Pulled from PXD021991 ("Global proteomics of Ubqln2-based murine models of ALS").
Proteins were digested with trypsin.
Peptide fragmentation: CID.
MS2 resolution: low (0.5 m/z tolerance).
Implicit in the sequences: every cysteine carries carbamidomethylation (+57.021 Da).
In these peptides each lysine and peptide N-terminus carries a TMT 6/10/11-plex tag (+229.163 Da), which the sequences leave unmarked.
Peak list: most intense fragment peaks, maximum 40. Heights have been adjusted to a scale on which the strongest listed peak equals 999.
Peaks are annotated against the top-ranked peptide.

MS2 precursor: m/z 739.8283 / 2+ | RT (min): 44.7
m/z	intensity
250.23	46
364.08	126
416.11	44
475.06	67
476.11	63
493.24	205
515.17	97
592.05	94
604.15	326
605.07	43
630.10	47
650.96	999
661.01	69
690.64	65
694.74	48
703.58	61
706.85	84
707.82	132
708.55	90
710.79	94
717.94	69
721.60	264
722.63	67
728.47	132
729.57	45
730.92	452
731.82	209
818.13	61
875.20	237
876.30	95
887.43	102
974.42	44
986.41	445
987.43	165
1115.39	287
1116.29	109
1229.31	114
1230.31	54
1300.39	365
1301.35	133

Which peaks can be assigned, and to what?
364.08: y3, 475.06: y4-H2O, 493.24: y4, 592.05: y5, 604.15: b3, 605.07: b3 iso1, 661.01: b4, 730.92: prec-H2O(2+), 818.13: y7, 875.20: y8, 876.30: y8 iso1, 887.43: b6, 974.42: y9, 986.41: b7, 987.43: b7 iso1, 1115.39: b8, 1116.29: b8 iso1, 1229.31: b9, 1230.31: b9 iso1, 1300.39: b10, 1301.35: b10 iso1

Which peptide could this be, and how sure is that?
* DCVGPEVENAC, probability 0.99

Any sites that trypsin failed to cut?
Zero missed sites.

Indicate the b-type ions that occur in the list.
b3, b4, b6, b7, b8, b9 and b10.

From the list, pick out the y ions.
y3, y4, y5, y7, y8 and y9.